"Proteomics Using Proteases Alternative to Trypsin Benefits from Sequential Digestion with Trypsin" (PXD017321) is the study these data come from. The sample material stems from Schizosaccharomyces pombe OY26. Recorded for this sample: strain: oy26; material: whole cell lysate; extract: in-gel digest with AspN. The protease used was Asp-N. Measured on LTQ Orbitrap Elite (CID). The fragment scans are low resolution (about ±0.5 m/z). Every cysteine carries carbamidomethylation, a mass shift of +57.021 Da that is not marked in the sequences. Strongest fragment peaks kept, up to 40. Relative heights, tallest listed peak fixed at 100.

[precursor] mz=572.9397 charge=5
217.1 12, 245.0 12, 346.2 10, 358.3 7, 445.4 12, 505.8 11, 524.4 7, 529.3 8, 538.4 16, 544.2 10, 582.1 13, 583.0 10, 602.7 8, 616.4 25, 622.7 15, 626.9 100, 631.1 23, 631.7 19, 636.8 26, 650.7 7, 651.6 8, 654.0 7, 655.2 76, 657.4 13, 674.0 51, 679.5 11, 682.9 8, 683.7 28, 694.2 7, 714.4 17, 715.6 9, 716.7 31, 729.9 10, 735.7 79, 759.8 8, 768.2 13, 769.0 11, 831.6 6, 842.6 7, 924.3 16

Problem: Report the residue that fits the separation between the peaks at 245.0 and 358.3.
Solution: That is a gap of 113.3, so it matches leucine or isoleucine (L/I) (residue mass 113.1).

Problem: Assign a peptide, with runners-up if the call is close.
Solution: MLIPKENRKAIHQALFQQGVLVAKK
Estimated confidence: almost certain
Other contenders: none found

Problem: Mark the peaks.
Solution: 217.1 is a2+; 245.0 is b2+; 346.2 is y3+; 358.3 is b3+; 445.4 is y4+; 631.1 is b16+++; 651.6 is y12++; 657.4 is y6+; 674.0 is b17+++; 714.4 is y7+; 716.7 is b12++ or b18+++; 735.7 is b19+++; 831.6 is y15-H2O++; 842.6 is y8+

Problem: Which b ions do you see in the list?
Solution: b2, b3, b16, b17 and b19.